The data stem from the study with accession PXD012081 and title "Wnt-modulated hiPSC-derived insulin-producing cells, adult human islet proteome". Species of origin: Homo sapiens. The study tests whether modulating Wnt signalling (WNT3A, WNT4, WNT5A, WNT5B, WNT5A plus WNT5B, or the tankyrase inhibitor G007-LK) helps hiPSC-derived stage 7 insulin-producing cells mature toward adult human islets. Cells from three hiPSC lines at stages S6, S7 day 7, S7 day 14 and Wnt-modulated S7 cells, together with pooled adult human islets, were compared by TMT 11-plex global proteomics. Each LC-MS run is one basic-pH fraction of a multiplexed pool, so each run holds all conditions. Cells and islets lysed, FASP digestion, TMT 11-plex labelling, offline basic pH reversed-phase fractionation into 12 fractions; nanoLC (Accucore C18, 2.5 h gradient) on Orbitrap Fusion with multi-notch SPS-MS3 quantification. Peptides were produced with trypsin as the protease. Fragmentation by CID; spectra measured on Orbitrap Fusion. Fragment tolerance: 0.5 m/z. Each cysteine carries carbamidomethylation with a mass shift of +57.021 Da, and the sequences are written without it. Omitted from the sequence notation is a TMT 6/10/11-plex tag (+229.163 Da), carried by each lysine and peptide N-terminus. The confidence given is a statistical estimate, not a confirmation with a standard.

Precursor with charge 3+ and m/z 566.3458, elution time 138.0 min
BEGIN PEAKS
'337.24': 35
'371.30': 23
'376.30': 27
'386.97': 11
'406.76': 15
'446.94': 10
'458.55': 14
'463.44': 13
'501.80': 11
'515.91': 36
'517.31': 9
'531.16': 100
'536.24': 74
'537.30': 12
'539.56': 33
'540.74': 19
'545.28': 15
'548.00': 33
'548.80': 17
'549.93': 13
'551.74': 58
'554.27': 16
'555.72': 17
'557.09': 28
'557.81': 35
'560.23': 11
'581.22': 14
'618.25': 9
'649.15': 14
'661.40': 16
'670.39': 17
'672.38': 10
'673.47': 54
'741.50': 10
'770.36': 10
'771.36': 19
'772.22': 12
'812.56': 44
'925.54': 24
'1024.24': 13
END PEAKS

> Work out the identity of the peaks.
y1 +K (376.30), y2 +C (536.24), y3 +H (673.47), y3++ (337.24), y4++ +V (386.97), b4 (670.39), b5 +A (741.50), b5++ (371.30), b6 +A (812.56), b6++ (406.76), b7 +I (925.54), b7++ (463.44), b10++ +VHC (661.40), y2 M+1 (537.30)

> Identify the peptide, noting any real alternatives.
DLLVAAIVHCK - high